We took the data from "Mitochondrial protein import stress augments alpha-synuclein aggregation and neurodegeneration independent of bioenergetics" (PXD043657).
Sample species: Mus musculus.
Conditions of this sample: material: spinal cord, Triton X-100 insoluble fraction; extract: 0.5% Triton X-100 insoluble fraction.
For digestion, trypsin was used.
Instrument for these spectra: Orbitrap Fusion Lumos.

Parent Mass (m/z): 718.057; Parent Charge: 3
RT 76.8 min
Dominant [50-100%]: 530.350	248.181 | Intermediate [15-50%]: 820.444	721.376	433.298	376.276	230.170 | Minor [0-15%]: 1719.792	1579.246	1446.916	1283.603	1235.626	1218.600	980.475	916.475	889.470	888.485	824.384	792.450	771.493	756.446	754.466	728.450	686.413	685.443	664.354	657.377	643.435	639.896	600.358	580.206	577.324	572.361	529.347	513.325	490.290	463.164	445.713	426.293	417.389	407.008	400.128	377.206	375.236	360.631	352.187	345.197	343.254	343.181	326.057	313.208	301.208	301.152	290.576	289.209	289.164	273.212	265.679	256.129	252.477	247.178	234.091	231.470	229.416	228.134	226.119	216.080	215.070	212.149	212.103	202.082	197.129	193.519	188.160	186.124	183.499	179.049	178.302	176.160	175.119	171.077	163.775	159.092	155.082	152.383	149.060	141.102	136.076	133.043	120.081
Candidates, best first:
  [TMT6plex]-M[Oxidation]LSSGVC[Carbamidomethyl]TSNVQLPGK[TMT6plex]: almost certain, 99%
PTMs: a TMT 6/10/11-plex tag on the N-terminus, oxidation on M1, carbamidomethylation on C7 and a TMT 6/10/11-plex tag on K16
Theoretical neutral mass: 2151.1434 Da
Intensity explained: 60%
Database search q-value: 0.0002
Species: Mus musculus
Precursor neutral mass: 2151.149 Da
Assigned peaks: immonium C(cam) (133.043); int(PG) (155.082); int(SN) (202.082); int(VQ) (228.134); tag ion (230.170); y3++ (265.679); int(SNV) (301.152); y1+ (376.276); b1+ (377.206); b2-CH4SO+ (426.293); y2+ (433.298); int(C[Carbamidomethyl]TSN) (463.164); b2+ (490.290); y3-NH3+ (513.325); y3+ (530.350); b3+ (577.324); b4-CH4SO+ (600.358); y4+ (643.435); b5-CH4SO+ (657.377); b4+ (664.354); b5+ (721.376); y5-NH3+ (754.466); b6-CH4SO+ (756.446); y5+ (771.493); a6+ (792.450); b6+ (820.444); y15++ (888.485); b7-CH4SO+ (916.475); b7+ (980.475); b10-CH4SO+ (1218.600)